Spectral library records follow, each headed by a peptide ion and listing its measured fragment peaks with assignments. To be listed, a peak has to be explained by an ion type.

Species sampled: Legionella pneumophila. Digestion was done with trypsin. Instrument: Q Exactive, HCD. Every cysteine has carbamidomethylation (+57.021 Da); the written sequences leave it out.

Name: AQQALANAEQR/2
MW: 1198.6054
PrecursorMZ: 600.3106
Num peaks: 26
101.071 31 immonium Q
172.108 13 a2
175.119 15 y1
182.093 5 b2-H2O
183.076 47 b2-NH3
200.103 90 b2
257.124 10 int(QQ)
303.177 26 y2
311.135 26 b3-NH3
313.187 10 int(QAL)
328.162 30 b3
382.172 8 b4-NH3
399.199 24 b4
432.220 12 y3
491.757 16 y9-H2O 2+
503.257 15 y4
512.284 5 b5
555.786 6 y10-H2O 2+
617.300 47 y5
671.310 7 y6-NH3
688.338 100 y6
801.422 79 y7
872.459 91 y8
982.506 8 y9-H2O
983.491 22 y9-NH3
1000.518 90 y9
Confidence in the match: 0.99